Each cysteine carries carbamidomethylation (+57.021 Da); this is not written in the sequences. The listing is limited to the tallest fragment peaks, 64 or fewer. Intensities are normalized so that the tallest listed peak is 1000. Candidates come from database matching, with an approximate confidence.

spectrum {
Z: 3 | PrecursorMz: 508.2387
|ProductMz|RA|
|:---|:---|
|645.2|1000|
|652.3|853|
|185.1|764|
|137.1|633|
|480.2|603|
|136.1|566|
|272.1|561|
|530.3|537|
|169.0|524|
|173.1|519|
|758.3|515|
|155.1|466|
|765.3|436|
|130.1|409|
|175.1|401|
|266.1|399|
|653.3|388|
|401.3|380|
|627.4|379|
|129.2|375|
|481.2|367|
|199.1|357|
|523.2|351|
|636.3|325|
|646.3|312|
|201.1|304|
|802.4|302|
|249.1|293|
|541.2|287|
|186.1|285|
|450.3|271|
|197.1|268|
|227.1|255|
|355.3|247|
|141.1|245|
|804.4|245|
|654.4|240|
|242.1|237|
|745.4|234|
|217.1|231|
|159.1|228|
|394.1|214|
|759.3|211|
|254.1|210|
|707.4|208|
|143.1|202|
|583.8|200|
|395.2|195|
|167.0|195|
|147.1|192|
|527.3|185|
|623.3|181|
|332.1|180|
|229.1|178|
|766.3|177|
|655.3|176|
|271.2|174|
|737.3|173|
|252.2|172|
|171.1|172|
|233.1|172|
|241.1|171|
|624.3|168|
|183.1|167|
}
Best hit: HQGAEELLDEESR(+10)
Conf.: 99%
Modified residues: a heavy SILAC label on R13; Chemical formula: C55[13C]6H97N15[15N]4O26; Calculated monoisotopic mass: 1521.6935 Da; Precursor error: +0.5 ppm; Explained intensity: 39%; Bond coverage: 10 of 12; Source protein: Coiled-coil domain-containing protein 93 (CCDC93, Q567U6); Protein positions: 185-197; Taxon: Homo sapiens; Precursor neutral mass: 1521.694 Da; Residues the ladder does not order: H1-Q2, G3-A4
Fragment ions:
* 185.1 = y1 +R(+10)
* 272.1 = y2 +S
* 401.3 = y3 +E
* 201.1 = y3²⁺
* 530.3 = y4 +E
* 645.2 = y5 +D
* 758.3 = y6 +L
* 266.1 = b2 +HQ
* 394.1 = b4 +GA
* 523.2 = b5 +E
* 652.3 = b6 +E
* 765.3 = b7 +L
* 167.0 = y1-H2O
* 254.1 = y2-H2O
* 249.1 = b2-NH3
* 646.3 = y5 13C
* 653.3 = b6 13C
* 759.3 = y6 13C
* 766.3 = b7 13C

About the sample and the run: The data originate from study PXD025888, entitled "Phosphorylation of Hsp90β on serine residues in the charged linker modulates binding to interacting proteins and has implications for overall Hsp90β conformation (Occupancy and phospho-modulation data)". The sample originates from Homo sapiens. Tandem mass spectra were obtained on Orbitrap Fusion. MS2 resolution: low (0.5 m/z tolerance).